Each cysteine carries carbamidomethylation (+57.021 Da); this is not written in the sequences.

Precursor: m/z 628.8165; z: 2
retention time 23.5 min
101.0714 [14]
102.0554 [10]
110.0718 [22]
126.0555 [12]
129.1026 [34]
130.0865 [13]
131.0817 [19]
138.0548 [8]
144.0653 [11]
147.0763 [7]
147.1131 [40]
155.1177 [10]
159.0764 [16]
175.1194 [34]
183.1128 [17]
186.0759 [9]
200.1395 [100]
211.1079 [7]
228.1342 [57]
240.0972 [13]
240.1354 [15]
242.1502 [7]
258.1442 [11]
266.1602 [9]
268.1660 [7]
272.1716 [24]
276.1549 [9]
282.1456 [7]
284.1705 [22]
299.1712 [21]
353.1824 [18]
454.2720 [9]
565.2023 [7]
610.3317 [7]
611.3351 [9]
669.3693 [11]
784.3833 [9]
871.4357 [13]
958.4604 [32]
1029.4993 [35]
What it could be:
- NLASSDSQGLHK, almost certain, 99%
PTMs: none
Elemental formula: C51H85N17O20
Calculated mass: 1255.6157 Da
Mass error: +2.2 ppm
Share of listed intensity explained: 65%
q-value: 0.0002
Protein: Endoribonuclease dcr-1 (dcr-1, P34529)
Species: Caenorhabditis elegans
Fragment ions: 147.1131 [y1], 284.1705 [y2], 454.2720 [y4], 669.3693 [y6], 871.4357 [y8], 958.4604 [y9], 1029.4993 [y10], 228.1342 [b2], 299.1712 [b3], 129.1026 [y1-H2O], 130.0865 [y1-NH3], 266.1602 [y2-H2O], 211.1079 [b2-NH3], 282.1456 [b3-NH3], 200.1395 [a2], 131.0817 [AS-CO internal], 159.0764 [AS internal], 101.0714 [immonium Q], 110.0718 [immonium H]

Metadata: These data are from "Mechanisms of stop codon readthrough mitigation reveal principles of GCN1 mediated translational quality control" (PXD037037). Species in the dataset: Caenorhabditis elegans and Homo sapiens. enzyme=trypsin. Instrument used: Q Exactive HF. Fragmentation used: HCD.